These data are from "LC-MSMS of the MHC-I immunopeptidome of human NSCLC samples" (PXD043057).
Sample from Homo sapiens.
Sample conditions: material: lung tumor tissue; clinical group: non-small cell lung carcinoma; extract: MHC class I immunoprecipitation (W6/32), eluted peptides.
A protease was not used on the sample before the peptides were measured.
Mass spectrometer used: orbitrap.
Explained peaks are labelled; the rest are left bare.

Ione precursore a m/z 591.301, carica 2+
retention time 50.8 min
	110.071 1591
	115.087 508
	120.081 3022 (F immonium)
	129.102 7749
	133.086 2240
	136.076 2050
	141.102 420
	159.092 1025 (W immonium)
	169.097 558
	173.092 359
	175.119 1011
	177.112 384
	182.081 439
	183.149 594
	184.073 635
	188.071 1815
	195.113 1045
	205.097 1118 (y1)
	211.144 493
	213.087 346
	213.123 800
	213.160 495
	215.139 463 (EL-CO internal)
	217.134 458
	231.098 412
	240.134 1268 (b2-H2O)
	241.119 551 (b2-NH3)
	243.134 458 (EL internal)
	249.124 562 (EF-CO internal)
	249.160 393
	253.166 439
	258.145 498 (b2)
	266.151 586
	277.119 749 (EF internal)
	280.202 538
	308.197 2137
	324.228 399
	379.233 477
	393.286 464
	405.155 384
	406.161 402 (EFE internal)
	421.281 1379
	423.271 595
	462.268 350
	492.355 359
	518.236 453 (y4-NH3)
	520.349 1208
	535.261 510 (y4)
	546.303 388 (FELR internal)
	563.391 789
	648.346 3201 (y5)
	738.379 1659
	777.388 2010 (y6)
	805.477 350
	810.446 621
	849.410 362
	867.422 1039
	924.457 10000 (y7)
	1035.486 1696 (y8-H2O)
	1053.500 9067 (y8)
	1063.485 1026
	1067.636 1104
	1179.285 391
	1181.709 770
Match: KEFELRSSW
Confidence in the match: 99%
Next best: -
Modifications: none
Elemental formula: C54H80N14O16
Matched intensity: 47%
Species: Homo sapiens